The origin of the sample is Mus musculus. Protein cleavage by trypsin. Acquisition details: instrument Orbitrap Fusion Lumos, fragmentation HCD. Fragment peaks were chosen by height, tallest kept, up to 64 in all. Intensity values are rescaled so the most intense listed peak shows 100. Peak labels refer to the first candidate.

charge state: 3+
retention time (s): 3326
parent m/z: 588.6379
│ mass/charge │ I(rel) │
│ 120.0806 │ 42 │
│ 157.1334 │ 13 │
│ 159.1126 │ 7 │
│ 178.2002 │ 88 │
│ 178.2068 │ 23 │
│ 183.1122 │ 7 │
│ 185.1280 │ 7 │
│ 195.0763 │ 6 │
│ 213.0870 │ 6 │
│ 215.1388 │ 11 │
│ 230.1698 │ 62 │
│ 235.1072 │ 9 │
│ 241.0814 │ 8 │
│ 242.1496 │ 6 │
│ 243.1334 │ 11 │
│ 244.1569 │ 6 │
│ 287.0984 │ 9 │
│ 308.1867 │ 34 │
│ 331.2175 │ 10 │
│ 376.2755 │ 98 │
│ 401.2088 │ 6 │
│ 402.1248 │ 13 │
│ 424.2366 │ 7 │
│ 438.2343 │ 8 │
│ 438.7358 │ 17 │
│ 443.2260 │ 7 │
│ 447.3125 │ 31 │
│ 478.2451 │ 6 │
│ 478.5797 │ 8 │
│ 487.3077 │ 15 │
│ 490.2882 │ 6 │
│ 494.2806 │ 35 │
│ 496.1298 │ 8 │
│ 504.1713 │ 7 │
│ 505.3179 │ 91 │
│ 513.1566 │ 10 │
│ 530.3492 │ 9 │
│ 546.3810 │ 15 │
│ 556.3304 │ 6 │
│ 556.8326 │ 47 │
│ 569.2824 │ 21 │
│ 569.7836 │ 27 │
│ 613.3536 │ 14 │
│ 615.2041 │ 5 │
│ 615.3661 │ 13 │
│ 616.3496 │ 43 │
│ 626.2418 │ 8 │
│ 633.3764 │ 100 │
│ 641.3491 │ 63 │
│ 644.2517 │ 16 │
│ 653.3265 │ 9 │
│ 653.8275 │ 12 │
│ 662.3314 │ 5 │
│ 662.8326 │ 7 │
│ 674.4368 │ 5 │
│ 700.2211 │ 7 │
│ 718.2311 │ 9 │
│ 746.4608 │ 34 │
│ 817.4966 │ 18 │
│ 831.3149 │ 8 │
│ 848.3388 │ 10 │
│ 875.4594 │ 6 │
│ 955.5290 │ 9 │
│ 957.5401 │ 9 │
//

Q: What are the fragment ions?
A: 376.28 -> y1, 505.32 -> y2, 633.38 -> y3, 746.46 -> y4, 817.50 -> y5, 243.13 -> b2, 644.25 -> b6, 848.34 -> b8, 487.31 -> y2-H2O, 244.16 -> y2-H2O 2+, 615.37 -> y3-H2O, 616.35 -> y3-NH3, 308.19 -> y3-H2O 2+, 626.24 -> b6-H2O, 831.31 -> b8-NH3, 215.14 -> a2, 157.13 -> int(AI-CO), 185.13 -> int(AI), 242.15 -> int(IQ), 287.10 -> int(DGN), 402.12 -> int(DGND), 120.08 -> immonium F, 230.17 -> intact tag

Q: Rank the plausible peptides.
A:
* IEDGNDFGVAIQEK[+229.1629] [confident, 99%]

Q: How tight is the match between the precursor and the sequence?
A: The error is -1.2 ppm, given a calculated m/z of 588.6386.

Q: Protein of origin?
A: Proteasome activator complex subunit 2 (Psme2, P97372), residues 132 to 145.